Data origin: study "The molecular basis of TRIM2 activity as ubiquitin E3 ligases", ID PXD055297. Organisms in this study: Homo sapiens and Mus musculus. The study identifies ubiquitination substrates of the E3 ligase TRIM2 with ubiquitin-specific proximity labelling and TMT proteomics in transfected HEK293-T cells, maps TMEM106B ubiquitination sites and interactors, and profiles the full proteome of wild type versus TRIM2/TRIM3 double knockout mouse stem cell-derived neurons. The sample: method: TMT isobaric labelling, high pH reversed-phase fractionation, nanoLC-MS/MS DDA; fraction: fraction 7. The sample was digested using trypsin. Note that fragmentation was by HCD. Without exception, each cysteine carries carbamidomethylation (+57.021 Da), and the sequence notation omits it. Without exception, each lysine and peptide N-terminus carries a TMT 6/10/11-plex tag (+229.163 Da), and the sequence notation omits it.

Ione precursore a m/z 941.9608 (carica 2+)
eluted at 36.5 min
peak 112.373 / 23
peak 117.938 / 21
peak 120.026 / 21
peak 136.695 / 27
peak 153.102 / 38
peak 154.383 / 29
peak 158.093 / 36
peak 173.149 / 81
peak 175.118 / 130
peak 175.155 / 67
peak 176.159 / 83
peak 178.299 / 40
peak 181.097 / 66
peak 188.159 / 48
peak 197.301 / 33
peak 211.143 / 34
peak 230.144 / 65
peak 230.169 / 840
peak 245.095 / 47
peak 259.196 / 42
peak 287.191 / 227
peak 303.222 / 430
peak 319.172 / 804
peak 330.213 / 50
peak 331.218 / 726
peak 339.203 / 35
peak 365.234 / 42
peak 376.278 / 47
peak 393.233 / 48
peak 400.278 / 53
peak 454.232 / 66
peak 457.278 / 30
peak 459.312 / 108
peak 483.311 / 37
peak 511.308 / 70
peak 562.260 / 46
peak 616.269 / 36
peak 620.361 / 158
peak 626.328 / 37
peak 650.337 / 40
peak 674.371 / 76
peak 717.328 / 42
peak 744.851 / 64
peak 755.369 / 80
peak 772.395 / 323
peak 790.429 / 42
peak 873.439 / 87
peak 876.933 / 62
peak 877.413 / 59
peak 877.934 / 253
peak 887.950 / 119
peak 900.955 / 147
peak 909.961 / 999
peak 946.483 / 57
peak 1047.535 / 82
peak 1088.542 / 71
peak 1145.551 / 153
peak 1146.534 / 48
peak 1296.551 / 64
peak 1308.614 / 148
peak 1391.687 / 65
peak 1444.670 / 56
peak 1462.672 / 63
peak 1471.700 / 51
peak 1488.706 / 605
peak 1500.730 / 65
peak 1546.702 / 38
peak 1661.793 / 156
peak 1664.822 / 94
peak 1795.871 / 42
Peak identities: y1-NH3 158.093 | y1 175.118 | intact tag 230.169 | a1 303.222 | y3 319.172 | b1 331.218 | internal PLQ 339.203 | a2 400.278 | internal PLQD 454.232 | b3-CH4SO 511.308 | y5 562.260 | b4-CH4SO 674.371 | y7-NH3 755.369 | y7 772.395 | y8 873.439 | prec-CH4SO^2 909.961 | b7-CH4SO 946.483 | b8-CH4SO 1047.535 | y10 1088.542 | y11 1145.551 | y12 1308.614 | y14-CH4SO 1488.706
Leading candidate: TPM[+15.9949]YGSQTPLQDGSR
Certainty: 0.99
Also possible: none close
Modified residues: oxidation on M3
Precursor mass error: -1.2 ppm
Matched intensity: 65%
Bonds covered: 9 of 14
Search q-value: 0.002